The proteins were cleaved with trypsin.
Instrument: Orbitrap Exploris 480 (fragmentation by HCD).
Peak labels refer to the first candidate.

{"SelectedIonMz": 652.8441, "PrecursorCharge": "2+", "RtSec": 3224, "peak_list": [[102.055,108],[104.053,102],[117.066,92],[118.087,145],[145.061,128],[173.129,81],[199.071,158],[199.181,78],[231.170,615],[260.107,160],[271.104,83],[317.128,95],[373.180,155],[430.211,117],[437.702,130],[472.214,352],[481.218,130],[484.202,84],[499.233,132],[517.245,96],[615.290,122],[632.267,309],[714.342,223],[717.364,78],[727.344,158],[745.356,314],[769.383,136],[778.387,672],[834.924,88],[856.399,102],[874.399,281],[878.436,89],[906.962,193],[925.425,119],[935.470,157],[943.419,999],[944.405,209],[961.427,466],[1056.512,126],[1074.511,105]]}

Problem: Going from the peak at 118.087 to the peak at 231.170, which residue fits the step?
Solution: Spacing 113.083 -> leucine or isoleucine (L/I), residue mass 113.084.

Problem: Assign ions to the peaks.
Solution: 118.087 [y1 +V] | 231.170 [y2 +L] | 260.107 [b2 +MQ] | 317.128 [b3 +G] | 430.211 [b4 +L] | 517.245 [b5 +S] | 632.267 [b6 +D] | 745.356 [b7 +L] | 874.399 [b8 +E] | 961.427 [b9 +S] | 1074.511 [b10 +L] | 499.233 [b5-H2O] | 727.344 [b7-H2O] | 943.419 [b9-H2O] | 944.405 [b9-NH3] | 1056.512 [b10-H2O] | 717.364 [a7] | 102.055 [Imm-E] | 104.053 [Imm-M]

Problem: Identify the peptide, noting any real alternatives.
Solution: MQGLSDLESLLV
Conf.: 99%

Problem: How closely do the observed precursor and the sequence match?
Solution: Calc. m/z 652.8420, error +3.3 ppm.